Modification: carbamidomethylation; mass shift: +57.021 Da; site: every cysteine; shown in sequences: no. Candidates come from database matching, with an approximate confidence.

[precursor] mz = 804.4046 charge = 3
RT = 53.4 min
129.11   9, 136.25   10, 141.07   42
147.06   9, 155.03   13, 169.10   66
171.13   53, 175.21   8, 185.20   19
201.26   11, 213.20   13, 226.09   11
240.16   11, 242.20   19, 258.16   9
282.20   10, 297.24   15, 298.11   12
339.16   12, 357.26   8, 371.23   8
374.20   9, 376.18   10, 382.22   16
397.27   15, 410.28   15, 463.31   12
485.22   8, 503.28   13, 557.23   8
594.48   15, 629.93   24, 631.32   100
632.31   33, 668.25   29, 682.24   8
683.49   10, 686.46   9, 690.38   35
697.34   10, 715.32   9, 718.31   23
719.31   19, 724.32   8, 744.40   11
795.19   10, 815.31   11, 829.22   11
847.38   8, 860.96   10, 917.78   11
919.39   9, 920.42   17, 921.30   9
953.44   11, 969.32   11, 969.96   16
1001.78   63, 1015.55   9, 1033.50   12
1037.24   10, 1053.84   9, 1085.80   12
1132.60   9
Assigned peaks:
  129.11 y1-H2O
  136.25 immonium Y
  147.06 y1
  171.13 b2
  242.20 b3
  258.16 y2-NH3
  339.16 b4
  376.18 y3
  410.28 b5
  463.31 y4
  631.32 y6
  632.31 y6 iso1
  744.40 y7
  860.96 y15^2
  917.78 y16^2
  1001.78 y18^2
  1037.24 y19^2
  1085.80 y20^2
Proposed sequence: IGAPAPAIDYHSQQM[Oxidation]ALPASTQK - near certain
Modifications: oxidation on M15; Calculated mass: 2410.1951 Da; Error: -1.3 ppm; Explained intensity: 38%; Measured neutral mass: 2410.192 Da

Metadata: Organism: Salmonella phage SPN3US. Sample details: material: cells; medium: M9CA medium with glucose. Digestion protease: trypsin. Data acquired on Orbitrap Fusion Lumos. Fragments were measured at unit resolution, so match them within 0.5 m/z.